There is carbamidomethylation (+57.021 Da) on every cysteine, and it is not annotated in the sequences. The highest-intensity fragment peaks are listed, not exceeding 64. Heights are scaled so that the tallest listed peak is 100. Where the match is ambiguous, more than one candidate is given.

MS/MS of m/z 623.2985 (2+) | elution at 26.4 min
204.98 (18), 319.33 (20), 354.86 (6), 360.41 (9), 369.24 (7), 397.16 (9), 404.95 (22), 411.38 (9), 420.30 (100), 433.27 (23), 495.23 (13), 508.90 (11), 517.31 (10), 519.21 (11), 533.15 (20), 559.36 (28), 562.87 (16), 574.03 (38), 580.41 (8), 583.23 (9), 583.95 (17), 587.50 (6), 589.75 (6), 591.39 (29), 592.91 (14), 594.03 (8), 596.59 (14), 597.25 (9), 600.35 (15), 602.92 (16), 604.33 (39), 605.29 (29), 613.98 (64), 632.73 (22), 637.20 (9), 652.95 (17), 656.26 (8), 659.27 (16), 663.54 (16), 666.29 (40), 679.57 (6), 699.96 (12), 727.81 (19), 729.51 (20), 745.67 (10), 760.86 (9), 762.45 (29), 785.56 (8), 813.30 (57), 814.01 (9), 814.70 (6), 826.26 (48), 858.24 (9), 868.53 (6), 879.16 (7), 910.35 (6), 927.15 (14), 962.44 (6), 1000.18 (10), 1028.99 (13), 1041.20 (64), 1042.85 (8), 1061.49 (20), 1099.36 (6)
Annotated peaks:
204.98,b2+
319.33,y3+
420.30,y4+
433.27,b4+
519.21,y5+
613.98,precursor-H2O++
666.29,y6+
813.30,y7+
826.26,b7+
910.35,b8-NH3+
927.15,b8+
1041.20,y9+
1099.36,b10+
Putative peptide: GM[Oxidation]DIM[Oxidation]FVTTAK
Confidence: 99%
Chemical formula: C53H88N12O18S2; Cleavages seen: 7 of 10; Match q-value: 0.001; Protein: Large ribosomal subunit protein uL5 (rplE, A0A1F2PKA6); Stretches of unproven order: G1-M2, D3-I4, T9-A10

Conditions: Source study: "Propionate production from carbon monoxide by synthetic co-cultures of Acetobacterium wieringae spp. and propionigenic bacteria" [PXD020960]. The study covers Acetobacterium wieringae and Anaerotignum neopropionicum DSM 3847. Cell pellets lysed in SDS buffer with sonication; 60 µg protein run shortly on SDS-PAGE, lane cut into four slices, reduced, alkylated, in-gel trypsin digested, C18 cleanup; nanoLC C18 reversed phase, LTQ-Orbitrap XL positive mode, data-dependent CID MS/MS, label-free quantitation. Protease used: trypsin. Tandem mass spectra were obtained by CID. Fragment tolerance: 0.5 m/z.